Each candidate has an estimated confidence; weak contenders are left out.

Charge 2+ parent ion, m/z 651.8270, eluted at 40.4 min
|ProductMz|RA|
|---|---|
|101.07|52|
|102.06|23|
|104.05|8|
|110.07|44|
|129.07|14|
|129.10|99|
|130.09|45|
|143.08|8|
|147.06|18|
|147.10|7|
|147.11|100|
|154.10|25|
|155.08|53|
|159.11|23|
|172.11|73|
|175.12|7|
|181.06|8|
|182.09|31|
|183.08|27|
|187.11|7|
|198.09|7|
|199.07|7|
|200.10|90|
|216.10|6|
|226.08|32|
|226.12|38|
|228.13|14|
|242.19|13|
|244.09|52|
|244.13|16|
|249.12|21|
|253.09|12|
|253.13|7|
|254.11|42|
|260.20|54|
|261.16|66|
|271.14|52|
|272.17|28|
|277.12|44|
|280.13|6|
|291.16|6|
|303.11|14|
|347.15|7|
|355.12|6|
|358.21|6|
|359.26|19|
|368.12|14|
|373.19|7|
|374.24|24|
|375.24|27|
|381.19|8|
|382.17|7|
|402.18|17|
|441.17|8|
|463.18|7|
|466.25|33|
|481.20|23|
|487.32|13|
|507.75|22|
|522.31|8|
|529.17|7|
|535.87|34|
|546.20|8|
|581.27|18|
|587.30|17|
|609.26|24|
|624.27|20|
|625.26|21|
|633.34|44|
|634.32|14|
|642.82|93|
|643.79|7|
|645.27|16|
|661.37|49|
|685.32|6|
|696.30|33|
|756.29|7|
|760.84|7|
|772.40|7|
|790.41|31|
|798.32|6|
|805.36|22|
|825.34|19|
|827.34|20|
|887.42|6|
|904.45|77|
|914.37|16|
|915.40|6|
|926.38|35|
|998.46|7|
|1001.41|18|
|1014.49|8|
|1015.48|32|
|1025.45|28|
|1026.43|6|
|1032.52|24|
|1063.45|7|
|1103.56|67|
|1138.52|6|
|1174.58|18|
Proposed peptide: QAAQNEC[+71.0371]QVLK (0.90)
Mods: propionamide on C7 | Molecular formula: C53H91N17O19S | Theoretical neutral mass: 1301.6398 Da | Explained intensity: 60% | Source protein: Serine/threonine-protein kinase Nek8 (Nek8, Q91ZR4) | Protein positions: 46-56 | Species: Mus musculus | Measured neutral mass: 1301.639 Da
Marked peaks:
ion	m/z
a1	101.07
immonium E	102.06
y1-H2O	129.10
y1-NH3	130.09
int. AA	143.08
y1	147.11
a2	172.11
b2-H2O	182.09
b2-NH3	183.08
b2	200.10
int. NE-CO	216.10
int. NE-H2O	226.08
int. QV	228.13
y2-H2O	242.19
int. NE	244.09
b3-H2O	253.13
b3-NH3	254.11
y2	260.20
b3	271.14
int. C[+71.0371]Q	303.11
y3	359.26
b4-H2O	381.19
b4-NH3	382.17
int. C[+71.0371]QV	402.18
y4	487.32
y8-H2O++	507.75
int. QNEC[+71.0371]	546.20
b6-H2O	624.27
b6-NH3	625.26
p-H2O++	642.82
y5	661.37
y6-H2O	772.40
y6	790.41
b7-H2O	798.32
y7-NH3	887.42
y7	904.45
b8-H2O	926.38
y8-H2O	1014.49
y8-NH3	1015.48
b9-H2O	1025.45
b9-NH3	1026.43
y8	1032.52
y9	1103.56
b10-H2O	1138.52
y10	1174.58

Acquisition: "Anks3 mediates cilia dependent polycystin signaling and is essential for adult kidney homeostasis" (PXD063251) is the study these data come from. The sample was obtained from Mus musculus. The sample: strain: Pkd1 flox/flox; Pax8rtTA; TetOCre; material: primary kidney cell culture; extract: anti-Anks3 immunoprecipitate, 75 kDa gel band. enzyme=trypsin. Spectra were acquired on Q Exactive Plus.